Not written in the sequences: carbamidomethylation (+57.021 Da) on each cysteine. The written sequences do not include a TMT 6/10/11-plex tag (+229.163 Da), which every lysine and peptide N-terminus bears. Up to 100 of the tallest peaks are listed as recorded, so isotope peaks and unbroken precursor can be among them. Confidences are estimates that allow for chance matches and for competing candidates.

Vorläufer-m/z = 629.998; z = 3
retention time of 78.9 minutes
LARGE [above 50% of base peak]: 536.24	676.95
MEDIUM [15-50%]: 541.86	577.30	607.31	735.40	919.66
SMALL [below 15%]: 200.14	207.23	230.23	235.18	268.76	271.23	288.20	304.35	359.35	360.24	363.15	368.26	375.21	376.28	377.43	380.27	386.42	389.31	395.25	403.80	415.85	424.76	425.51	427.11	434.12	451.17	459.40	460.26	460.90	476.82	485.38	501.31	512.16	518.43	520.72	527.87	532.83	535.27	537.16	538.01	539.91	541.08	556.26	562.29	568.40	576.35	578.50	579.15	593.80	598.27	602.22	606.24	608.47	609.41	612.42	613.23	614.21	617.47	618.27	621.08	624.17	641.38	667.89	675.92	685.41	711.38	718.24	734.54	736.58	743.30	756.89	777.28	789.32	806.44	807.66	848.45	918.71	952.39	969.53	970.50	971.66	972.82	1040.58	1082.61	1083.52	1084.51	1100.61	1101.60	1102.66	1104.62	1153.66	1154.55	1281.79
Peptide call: QGFNTAAYAQACK
ID confidence: very strong
Also possible: nothing close
PTMs: only the fixed ones
Monoisotopic mass: 1886.9715 Da
Share of listed intensity explained: 81%
Bonds covered: 7 of 12
Protein match: COP9 signalosome complex subunit 1 (PAPYR_806, A0ABQ8UWF7)
Protein's organism: Paratrimastix pyriformis
Measured neutral mass: 1886.972 Da
Stretches of unproven order: Q1-A6
Fragment matches:
376.28,y1
536.24,y2
607.31,y3
735.40,y4
368.26,y4 2+
806.44,y5
403.80,y5 2+
485.38,y6 2+
520.72,y7 2+
848.45,b6
424.76,b6 2+
919.66,b7
460.26,b7 2+
1082.61,b8
541.86,b8 2+
1153.66,b9
577.30,b9 2+
641.38,b10 2+
676.95,b11 2+
415.85,b6-H2O 2+
377.43,y1 isotope
537.16,y2 isotope
608.47,y3 isotope
736.58,y4 isotope
1083.52,b8 isotope
1154.55,b9 isotope

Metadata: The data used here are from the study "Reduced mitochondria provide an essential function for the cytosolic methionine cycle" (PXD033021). Taxon: Paratrimastix pyriformis. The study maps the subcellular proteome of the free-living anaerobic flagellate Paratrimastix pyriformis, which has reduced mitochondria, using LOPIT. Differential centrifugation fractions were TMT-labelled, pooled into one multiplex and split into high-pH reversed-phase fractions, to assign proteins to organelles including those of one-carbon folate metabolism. Conditions of this sample: material: cells; tmt channels: differential centrifugation subcellular fractions (LOPIT). The protein sample was treated with trypsin for digestion. The spectra come from Orbitrap Fusion, and fragmentation was by CID. Fragment m/z values are accurate only to about 0.5.